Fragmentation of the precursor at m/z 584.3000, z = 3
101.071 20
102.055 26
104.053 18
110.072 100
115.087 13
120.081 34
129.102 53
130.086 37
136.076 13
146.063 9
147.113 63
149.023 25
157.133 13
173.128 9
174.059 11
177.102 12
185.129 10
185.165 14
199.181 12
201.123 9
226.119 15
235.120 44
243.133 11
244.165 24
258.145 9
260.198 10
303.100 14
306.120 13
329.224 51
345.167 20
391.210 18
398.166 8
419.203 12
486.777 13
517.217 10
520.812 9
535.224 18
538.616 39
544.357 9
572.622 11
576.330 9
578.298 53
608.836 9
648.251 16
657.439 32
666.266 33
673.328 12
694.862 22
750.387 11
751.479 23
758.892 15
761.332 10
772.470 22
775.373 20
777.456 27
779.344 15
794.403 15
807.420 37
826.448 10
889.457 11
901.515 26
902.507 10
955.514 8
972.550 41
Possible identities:
  HPQGDMIAEDIRQLK [secure]
Chemical formula: C74H123N23O24S
Error: -2.9 ppm
Explained intensity: 70%
Backbone bonds with an ion: 12 of 14
Protein: Periplakin (PPL, O60437)
Position in protein: 97-111
Taxon: Homo sapiens
Fragment matches:
ion	m/z
y1	147.113
y2	260.198
y4	544.357
y5	657.439
y5 2+	329.224
y6	772.470
y7	901.515
y8	972.550
y8 2+	486.777
y10 2+	608.836
y12 2+	694.862
y13 2+	758.892
y14 2+	807.420
y14 3+	538.616
b2	235.120
b5	535.224
b6	666.266
b7	779.344
y1-H2O	129.102
y1-NH3	130.086
y8-NH3	955.514
y13-NH3 2+	750.387
b3-H2O	345.167
b5-H2O	517.217
b6-H2O	648.251
b7-H2O	761.332
b12-H2O 2+	673.328
parent-H2O 3+	578.298
int. IA-CO	157.133
int. IA	185.129
int. PQ	226.119
int. PQGD	398.166
immonium Q	101.071
immonium E	102.055
immonium M	104.053
immonium H	110.072

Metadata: This one is from Homo sapiens. Experimental condition: method: Q Exactive, LC-MS/MS. Digest: trypsin. Fragmented using HCD.